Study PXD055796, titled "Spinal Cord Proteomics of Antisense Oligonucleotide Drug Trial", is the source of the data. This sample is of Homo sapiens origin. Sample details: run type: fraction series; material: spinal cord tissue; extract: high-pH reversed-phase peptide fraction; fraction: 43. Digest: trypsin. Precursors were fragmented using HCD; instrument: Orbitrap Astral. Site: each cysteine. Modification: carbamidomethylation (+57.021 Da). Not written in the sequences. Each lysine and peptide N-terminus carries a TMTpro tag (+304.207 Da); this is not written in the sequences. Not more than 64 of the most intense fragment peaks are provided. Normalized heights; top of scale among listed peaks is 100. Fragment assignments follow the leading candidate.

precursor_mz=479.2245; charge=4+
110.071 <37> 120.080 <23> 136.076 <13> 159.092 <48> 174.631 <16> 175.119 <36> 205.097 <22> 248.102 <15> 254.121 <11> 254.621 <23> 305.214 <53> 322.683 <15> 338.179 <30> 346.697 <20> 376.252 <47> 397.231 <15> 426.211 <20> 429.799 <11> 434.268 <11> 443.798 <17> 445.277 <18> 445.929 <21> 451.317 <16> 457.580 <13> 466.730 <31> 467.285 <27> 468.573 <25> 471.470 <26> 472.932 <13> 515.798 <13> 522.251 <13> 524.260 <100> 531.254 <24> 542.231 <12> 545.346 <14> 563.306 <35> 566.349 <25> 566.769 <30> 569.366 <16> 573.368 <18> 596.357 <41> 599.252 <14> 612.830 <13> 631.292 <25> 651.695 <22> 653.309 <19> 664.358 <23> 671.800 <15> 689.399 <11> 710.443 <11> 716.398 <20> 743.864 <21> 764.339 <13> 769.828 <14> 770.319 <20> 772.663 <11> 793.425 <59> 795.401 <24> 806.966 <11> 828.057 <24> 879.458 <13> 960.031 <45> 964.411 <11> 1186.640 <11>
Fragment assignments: 175.12 -> y(1), 338.18 -> y(2), 524.26 -> y(3), 653.31 -> y(4), 769.83 -> y(12)^2, 376.25 -> b(1), 664.36 -> b(4), 795.40 -> b(5), 466.73 -> b(6)^2, 531.25 -> b(7)^2, 566.77 -> b(8)^2, 631.29 -> b(9)^2, 254.12 -> y(3)-17^2, 764.34 -> y(5)-18, 964.41 -> y(7)-18, 445.28 -> b(2)-18, 522.25 -> b(7)-18^2, 110.07 -> Imm-H, 136.08 -> Imm-Y, 159.09 -> Imm-W, 305.21 -> whole tag
Peptide: ASSNMHEAEEWYR
ID confidence: 99%
Modifications: only the fixed ones | Chemical formula: C76[13C]7H121N21[15N]2O27S | Theoretical neutral mass: 1912.8699 Da | Precursor error: -0.5 ppm | Intensity explained: 43% | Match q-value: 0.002 | Protein match: Glial fibrillary acidic protein (GFAP, P14136) | Residues: 246-258 | Precursor neutral mass: 1912.869 Da